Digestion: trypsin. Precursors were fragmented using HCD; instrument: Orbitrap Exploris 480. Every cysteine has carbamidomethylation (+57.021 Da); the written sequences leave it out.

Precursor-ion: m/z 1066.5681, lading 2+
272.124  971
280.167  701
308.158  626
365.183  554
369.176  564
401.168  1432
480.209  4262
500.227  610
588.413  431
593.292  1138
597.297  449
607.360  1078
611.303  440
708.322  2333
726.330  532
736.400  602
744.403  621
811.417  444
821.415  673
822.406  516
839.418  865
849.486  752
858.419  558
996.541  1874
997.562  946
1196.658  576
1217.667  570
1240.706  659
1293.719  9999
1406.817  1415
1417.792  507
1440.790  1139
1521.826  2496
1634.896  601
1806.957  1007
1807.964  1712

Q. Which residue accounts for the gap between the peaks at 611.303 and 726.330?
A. That is a gap of 115.027, so it matches aspartate (D) (residue mass 115.027).

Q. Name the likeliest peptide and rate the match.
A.
- EPVGDLDLPTVFLEGYVLR	confident, 99%

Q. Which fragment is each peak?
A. int VGD = 272.124 | b(3)-H2O = 308.158 | b(4)-H2O = 365.183 | int PVGD = 369.176 | int GDLD = 401.168 | b(5)-H2O = 480.209 | b(6)-H2O = 593.292 | y(5) = 607.360 | b(6) = 611.303 | b(7)-H2O = 708.322 | b(7) = 726.330 | y(6) = 736.400 | a(8) = 811.417 | b(8)-H2O = 821.415 | b(8) = 839.418 | y(7) = 849.486 | y(8) = 996.541 | y(10) = 1196.658 | y(11) = 1293.719 | y(12) = 1406.817 | y(13) = 1521.826 | y(14) = 1634.896 | y(16) = 1806.957 | y(16) M+1 = 1807.964